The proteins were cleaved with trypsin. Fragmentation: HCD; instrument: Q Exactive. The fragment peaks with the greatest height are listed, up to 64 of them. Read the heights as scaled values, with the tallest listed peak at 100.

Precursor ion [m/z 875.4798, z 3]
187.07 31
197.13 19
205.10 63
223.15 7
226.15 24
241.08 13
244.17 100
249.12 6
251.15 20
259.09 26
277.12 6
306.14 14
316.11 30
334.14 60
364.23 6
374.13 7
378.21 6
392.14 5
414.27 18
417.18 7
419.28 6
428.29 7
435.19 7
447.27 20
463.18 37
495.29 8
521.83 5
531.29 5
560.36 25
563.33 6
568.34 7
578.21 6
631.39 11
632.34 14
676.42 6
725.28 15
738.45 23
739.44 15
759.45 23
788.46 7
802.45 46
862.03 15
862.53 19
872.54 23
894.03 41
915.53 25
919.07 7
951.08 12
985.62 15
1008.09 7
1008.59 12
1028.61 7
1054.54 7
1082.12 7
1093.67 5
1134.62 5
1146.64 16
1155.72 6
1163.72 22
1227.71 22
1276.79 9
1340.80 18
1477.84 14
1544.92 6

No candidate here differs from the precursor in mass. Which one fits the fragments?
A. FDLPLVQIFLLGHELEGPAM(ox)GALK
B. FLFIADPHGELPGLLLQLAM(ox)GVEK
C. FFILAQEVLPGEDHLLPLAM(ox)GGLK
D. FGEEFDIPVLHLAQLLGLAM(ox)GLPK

Selected: D, FGEEFDIPVLHLAQLLGLAM(ox)GLPK. Number of matched b and y ions: 0 for A, 0 for B, 3 for C and 15 for D.

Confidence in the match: 0.99
Assignments:
187.07	int(GE)
197.13	int(PV)
205.10	b2
223.15	int(LH-CO)
226.15	y2-H2O
241.08	int(EE-H2O)
244.17	y2
249.12	int(EF-CO)
251.15	int(LH)
259.09	int(EE)
277.12	int(EF)
306.14	a3
316.11	int(GEE)
334.14	b3
364.23	int(LHL)
374.13	int(EFD-H2O)
392.14	int(EFD)
414.27	y4
435.19	a4
447.27	int(PVLH)
463.18	b4
560.36	int(PVLHL)
568.34	y6-CH4SO
631.39	int(PVLHLA)
632.34	y6
725.28	b6
738.45	y8-CH4SO
802.45	y8
862.03	y17-CH4SO++
862.53	y17-CH4SO++ 13C
894.03	y17++
915.53	y9
1008.09	y19++
1008.59	y19++ 13C
1028.61	y10
1163.72	y12-CH4SO
1227.71	y12
1340.80	y13
1477.84	y14